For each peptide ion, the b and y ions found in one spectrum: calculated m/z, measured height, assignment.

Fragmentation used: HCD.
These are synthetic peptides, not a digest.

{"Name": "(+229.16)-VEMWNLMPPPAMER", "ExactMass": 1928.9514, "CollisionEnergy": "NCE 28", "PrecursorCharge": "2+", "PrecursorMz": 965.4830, "peaks": [[175.119,14,"y1+"],[304.162,2,"y2+"],[329.239,17,"b1+"],[435.202,3,"y3+"],[458.281,23,"b2+"],[589.322,17,"b3+"],[603.292,4,"y5+"],[700.345,11,"y6+"],[775.401,12,"b4+"],[797.397,100,"y7+"],[889.444,21,"b5+"],[928.438,24,"y8+"],[1002.528,41,"b6+"],[1041.522,10,"y9+"],[1133.568,69,"b7+"],[1155.565,15,"y10+"],[1230.621,4,"b8+"],[1341.644,9,"y11+"],[1472.685,10,"y12+"],[1601.727,8,"y13+"],[1755.847,2,"b13+"]]}

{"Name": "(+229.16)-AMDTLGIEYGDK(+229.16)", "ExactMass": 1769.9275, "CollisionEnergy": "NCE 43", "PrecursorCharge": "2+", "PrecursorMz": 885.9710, "peaks": [[301.207,65,"b1+"],[376.276,77,"y1+"],[432.248,22,"b2+"],[491.303,7,"y2+"],[547.275,100,"b3+"],[548.324,11,"y3+"],[648.322,34,"b4+"],[711.387,15,"y4+"],[761.406,14,"b5+"],[818.428,36,"b6+"],[840.430,8,"y5+"],[931.512,8,"b7+"],[953.514,2,"y6+"],[1010.536,6,"y7+"],[1060.555,7,"b8+"],[1123.620,2,"y8+"],[1224.667,2,"y9+"],[1395.666,1,"b11+"]]}

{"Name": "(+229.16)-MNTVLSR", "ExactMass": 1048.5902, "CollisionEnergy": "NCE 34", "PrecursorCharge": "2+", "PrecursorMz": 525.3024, "peaks": [[175.119,100,"y1+"],[262.151,11,"y2+"],[361.211,20,"b1+"],[375.235,5,"y3+"],[474.303,5,"y4+"],[475.254,10,"b2+"],[575.351,5,"y5+"],[576.301,31,"b3+"],[675.370,38,"b4+"],[689.394,13,"y6+"],[788.454,24,"b5+"],[875.486,14,"b6+"]]}

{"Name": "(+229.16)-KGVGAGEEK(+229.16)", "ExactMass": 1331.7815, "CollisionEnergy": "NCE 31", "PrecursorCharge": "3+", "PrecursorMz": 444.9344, "peaks": [[253.163,1,"y2++"],[257.681,1,"b3++"],[286.192,3,"b4++"],[317.684,1,"y3++"],[346.195,4,"y4++"],[350.221,2,"b6++"],[376.276,76,"y1+"],[381.713,1,"y5++"],[410.224,2,"y6++"],[414.742,3,"b7++"],[415.287,36,"b2+"],[505.318,100,"y2+"],[514.355,29,"b3+"],[571.377,39,"b4+"],[634.361,23,"y3+"],[642.414,27,"b5+"],[691.382,61,"y4+"],[699.435,13,"b6+"],[762.419,4,"y5+"],[819.441,8,"y6+"],[828.478,3,"b7+"]]}

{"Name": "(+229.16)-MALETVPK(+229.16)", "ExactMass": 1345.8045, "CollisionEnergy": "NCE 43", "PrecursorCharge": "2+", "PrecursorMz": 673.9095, "peaks": [[361.211,36,"b1+"],[376.276,16,"y1+"],[432.248,39,"b2+"],[473.328,100,"y2+"],[545.332,18,"b3+"],[572.397,6,"y3+"],[673.445,4,"y4+"],[674.374,33,"b4+"],[775.422,26,"b5+"],[802.487,4,"y5+"],[874.491,6,"b6+"],[915.571,2,"y6+"],[986.608,2,"y7+"]]}

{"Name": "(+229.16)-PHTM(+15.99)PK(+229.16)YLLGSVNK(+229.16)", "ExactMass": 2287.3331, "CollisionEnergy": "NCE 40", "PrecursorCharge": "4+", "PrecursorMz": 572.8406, "peaks": [[232.645,15,"b2++"],[283.168,33,"b3++"],[356.686,25,"b4++"],[376.276,75,"y1+"],[389.563,67,"b6+++"],[423.766,2,"y6++"],[443.918,53,"b7+++"],[464.282,30,"b2+"],[481.613,8,"b8+++"],[490.319,100,"y2+"],[519.307,1,"b9+++"],[565.330,14,"b3+"],[575.344,2,"y11+++"],[583.841,5,"b6++"],[589.387,20,"y3+"],[600.348,2,"b12+++"],[665.373,11,"b7++"],[676.419,23,"y4+"],[712.365,8,"b4+"],[721.915,8,"b8++"],[733.441,48,"y5+"],[788.995,8,"y10++"],[806.968,4,"b10++"],[846.525,20,"y6+"],[959.609,3,"y7+"],[1122.672,2,"y8+"]]}

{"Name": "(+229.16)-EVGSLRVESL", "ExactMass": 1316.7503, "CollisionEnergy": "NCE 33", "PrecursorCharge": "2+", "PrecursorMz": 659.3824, "peaks": [[132.102,4,"y1+"],[219.134,13,"y2+"],[348.177,2,"y3+"],[359.213,33,"b1+"],[436.264,30,"b6++"],[447.245,2,"y4+"],[458.281,15,"b2+"],[485.798,5,"b7++"],[515.303,6,"b3+"],[550.319,53,"b8++"],[593.835,21,"b9++"],[602.335,34,"b4+"],[603.346,100,"y5+"],[715.419,8,"b5+"],[716.430,5,"y6+"],[803.462,3,"y7+"],[860.484,16,"y8+"],[959.552,21,"y9+"]]}

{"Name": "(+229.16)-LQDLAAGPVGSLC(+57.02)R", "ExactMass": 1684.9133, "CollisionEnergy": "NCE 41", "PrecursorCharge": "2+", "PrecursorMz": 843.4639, "peaks": [[175.119,35,"y1+"],[335.150,8,"y2+"],[343.254,40,"b1+"],[448.234,4,"y3+"],[471.313,20,"b2+"],[535.266,5,"y4+"],[586.340,100,"b3+"],[592.287,10,"y5+"],[691.356,2,"y6+"],[699.424,32,"b4+"],[770.461,35,"b5+"],[788.408,9,"y7+"],[841.498,21,"b6+"],[845.430,17,"y8+"],[898.520,33,"b7+"],[916.467,14,"y9+"],[987.504,15,"y10+"],[995.572,1,"b8+"],[1094.641,2,"b9+"],[1100.588,39,"y11+"],[1151.662,1,"b10+"],[1215.615,8,"y12+"],[1238.694,1,"b11+"],[1343.674,8,"y13+"]]}